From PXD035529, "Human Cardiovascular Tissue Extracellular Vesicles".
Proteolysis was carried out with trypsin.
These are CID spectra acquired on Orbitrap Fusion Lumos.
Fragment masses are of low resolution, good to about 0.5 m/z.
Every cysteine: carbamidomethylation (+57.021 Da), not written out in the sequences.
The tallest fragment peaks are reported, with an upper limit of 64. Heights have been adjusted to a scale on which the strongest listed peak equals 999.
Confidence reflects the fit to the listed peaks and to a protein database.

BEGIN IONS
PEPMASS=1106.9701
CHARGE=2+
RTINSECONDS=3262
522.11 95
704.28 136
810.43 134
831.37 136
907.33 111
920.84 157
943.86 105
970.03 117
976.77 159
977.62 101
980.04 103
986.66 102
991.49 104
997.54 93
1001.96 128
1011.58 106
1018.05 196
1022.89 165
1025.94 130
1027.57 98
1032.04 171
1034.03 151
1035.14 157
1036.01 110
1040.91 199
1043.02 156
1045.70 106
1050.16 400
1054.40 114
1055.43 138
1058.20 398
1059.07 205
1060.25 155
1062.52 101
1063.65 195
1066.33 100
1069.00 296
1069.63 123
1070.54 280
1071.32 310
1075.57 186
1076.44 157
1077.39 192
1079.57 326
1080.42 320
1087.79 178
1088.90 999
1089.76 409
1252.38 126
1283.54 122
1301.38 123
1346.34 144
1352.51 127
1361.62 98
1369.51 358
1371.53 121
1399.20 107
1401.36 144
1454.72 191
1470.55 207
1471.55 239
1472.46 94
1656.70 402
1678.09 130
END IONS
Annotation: 704.28 y(6) | 1352.51 y(12)-NH3 | 1369.51 y(12) | 1470.55 y(13) | 1656.70 y(14)
Peptide candidates:
* DNLTLWTSDM[Dioxidation]QGDGEEQNK (prob. 40%)
Observed mass: 2211.926 Da